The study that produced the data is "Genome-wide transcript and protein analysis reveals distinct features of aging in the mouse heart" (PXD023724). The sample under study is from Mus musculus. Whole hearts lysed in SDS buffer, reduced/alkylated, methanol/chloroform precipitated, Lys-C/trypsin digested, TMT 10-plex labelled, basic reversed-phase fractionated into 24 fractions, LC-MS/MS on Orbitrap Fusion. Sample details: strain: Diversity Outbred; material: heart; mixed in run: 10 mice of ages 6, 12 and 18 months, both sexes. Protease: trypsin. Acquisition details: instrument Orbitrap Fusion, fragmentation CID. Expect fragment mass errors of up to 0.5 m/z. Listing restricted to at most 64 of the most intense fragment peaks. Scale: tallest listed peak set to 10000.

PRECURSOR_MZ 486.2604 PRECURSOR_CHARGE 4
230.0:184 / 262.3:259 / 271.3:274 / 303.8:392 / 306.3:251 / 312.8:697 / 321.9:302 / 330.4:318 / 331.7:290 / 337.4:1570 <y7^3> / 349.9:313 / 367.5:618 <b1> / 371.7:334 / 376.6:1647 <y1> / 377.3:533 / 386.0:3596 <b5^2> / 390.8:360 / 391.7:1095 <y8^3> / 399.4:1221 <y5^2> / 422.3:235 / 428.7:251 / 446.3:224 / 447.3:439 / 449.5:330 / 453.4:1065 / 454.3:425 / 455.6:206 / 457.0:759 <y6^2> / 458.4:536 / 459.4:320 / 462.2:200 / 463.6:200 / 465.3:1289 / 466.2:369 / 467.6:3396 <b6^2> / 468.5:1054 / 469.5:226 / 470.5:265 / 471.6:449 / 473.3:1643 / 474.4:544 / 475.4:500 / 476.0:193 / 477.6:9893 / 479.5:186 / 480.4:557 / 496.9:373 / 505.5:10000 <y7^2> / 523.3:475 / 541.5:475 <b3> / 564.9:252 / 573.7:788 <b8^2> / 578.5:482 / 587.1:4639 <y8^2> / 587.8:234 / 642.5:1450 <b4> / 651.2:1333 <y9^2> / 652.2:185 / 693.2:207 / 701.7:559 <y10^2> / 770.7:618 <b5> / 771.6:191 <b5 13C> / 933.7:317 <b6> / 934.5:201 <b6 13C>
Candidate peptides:
1. (tmt)-HSSTQYPDVNHAK(tmt) (99%)
Modified residues: a TMT 6/10/11-plex tag on the N-terminus and a TMT 6/10/11-plex tag on K13 | Calculated monoisotopic mass: 1941.0110 Da | Matched intensity: 55% | Bond coverage: 8 of 12 | Precursor neutral mass: 1941.012 Da | Peptide ends: one end was not made by the enzyme